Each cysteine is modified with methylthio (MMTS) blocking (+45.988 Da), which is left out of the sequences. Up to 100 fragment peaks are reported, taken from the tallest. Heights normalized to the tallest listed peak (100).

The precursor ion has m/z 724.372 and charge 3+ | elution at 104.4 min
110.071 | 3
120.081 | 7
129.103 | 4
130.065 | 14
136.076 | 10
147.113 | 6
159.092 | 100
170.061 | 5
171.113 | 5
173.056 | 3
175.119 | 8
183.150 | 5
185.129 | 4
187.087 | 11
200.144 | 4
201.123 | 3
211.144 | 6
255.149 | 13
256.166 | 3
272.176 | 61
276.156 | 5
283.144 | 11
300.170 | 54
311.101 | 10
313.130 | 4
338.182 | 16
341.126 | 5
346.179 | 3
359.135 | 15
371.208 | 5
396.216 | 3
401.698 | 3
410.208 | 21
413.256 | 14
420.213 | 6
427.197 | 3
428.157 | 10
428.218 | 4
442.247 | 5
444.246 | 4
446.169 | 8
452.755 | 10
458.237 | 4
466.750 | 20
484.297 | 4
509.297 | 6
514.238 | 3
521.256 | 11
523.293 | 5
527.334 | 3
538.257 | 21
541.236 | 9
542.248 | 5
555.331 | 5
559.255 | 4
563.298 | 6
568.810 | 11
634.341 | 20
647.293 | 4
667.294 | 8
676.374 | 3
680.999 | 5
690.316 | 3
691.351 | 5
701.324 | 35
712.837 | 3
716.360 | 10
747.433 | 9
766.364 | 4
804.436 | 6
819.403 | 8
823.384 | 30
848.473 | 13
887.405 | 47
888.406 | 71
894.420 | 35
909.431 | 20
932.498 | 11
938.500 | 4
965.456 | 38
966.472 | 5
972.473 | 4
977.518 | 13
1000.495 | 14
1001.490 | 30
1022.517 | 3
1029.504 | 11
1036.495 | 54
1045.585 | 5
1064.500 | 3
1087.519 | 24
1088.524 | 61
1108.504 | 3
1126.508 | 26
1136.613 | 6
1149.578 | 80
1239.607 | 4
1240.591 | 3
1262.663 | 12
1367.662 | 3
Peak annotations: y1 = 147.11, y2 = 276.16, y4 = 420.21, y5 = 521.26, y6 = 634.34, y7 = 747.43, y8 = 848.47, y9 = 977.52, y10 = 1126.51, y11 = 1239.61, y12 = 1367.66, y18++ = 1029.50, b2 = 211.14, b5 = 563.30, b6 = 676.37, b7 = 804.44, b8 = 932.50, b8++ = 466.75, b9 = 1045.59, b9++ = 523.29, b12++ = 712.84, y1-H2O = 129.10, y10-H2O = 1108.50, y17-NH3++ = 972.47, b8-NH3++ = 458.24, a2 = 183.15, immonium H = 110.07
Assignment: IPQSHIQQICETILTSGEK (confidence 0.99)
Modified residues: only the fixed ones; Elemental formula: C92H155N25O31S2; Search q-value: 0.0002; From protein: Glutathione S-transferase LANCL1 (Lancl1, Q9QX69); Protein positions: 174-192; Measured neutral mass: 2170.094 Da; Residues whose order the peaks leave open: Q3-H5, S16-G17
Looks chimeric with: WLLAAAGVEFDEK [z=2] - b2 = 300.17, b3 = 413.26, b5 = 555.33, y5 = 667.29, y6 = 766.36, y7 = 823.38, y8 = 894.42, y9 = 965.46, y10 = 1036.50, y11 = 1149.58, y12 = 1262.66

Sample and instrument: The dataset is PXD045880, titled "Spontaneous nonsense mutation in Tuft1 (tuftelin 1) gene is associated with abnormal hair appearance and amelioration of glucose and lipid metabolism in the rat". The sample was sourced from Rattus norvegicus. The study asks how a spontaneous nonsense mutation in the Tuft1 gene, found in the BXH6 recombinant inbred rat strain, affects glucose and lipid metabolism. Liver proteomes of four wild-type and four Tuft1 mutant BXH6 rats were compared by label-free DDA proteomics. Sample details: strain: BXH6 recombinant inbred; material: liver; genotype: Tuft1 nonsense mutant. Enzyme: trypsin. Recorded with HCD fragmentation (instrument: Orbitrap Exploris 480).